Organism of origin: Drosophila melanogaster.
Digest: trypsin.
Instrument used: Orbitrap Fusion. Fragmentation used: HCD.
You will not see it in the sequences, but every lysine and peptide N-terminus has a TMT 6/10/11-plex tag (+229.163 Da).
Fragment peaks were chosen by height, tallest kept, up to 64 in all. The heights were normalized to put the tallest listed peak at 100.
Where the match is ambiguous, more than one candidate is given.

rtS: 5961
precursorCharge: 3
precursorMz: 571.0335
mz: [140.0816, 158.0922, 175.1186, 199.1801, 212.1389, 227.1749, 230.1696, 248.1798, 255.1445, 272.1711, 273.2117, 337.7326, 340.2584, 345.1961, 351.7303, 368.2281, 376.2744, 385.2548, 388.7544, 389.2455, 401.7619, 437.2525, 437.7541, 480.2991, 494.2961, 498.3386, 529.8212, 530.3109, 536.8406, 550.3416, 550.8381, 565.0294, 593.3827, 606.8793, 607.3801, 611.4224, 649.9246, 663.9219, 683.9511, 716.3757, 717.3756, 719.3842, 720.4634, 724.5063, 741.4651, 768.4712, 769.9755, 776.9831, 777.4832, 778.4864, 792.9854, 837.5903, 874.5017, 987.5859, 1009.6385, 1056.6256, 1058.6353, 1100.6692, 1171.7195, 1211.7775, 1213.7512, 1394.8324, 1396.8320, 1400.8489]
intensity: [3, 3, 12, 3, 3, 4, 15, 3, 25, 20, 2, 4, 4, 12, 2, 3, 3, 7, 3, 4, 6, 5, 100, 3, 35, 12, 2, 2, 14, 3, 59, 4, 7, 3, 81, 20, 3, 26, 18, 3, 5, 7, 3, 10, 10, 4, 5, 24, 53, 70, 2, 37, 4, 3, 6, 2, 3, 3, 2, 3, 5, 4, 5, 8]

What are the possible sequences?
DKGDLILIIPR 0.99

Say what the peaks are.
y(1) (175.12) | y(2) (272.17) | y(3) (385.25) | y(4) (498.34) | y(5) (611.42) | y(6) (724.51) | y(7) (837.59) | y(9) (1009.64) | y(10)(2+) (683.95) | b(1) (345.20) | b(2)(2+) (351.73) | b(4) (874.50) | b(4)(2+) (437.75) | b(5) (987.59) | b(5)(2+) (494.30) | b(6) (1100.67) | b(6)(2+) (550.84) | b(7) (1213.75) | b(7)(2+) (607.38) | b(8)(2+) (663.92) | b(9)(2+) (720.46) | y(1)-NH3 (158.09) | y(2)-NH3 (255.14) | y(3)-NH3 (368.23) | b(3)-H2O (741.47) | parent-H2O(3+) (565.03) | int(LI-CO) (199.18) | int(LI) (227.17) | int(LIL) (340.26) | int(KGD) (530.31) | whole tag (230.17)

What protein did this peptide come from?
Unconventional myosin IC (Myo61F, Q23979), residues 964 to 974 (other genes whose proteins hold it: 1).

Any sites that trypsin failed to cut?
Cleavage was missed after K2, for a total of 1.

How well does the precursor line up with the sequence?
The expected m/z is 571.0343, making the error -1.3 ppm.

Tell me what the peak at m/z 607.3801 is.
m/z 607.3801 is b(7)(2+): the first 7 residues (DKGDLIL), charge 2+.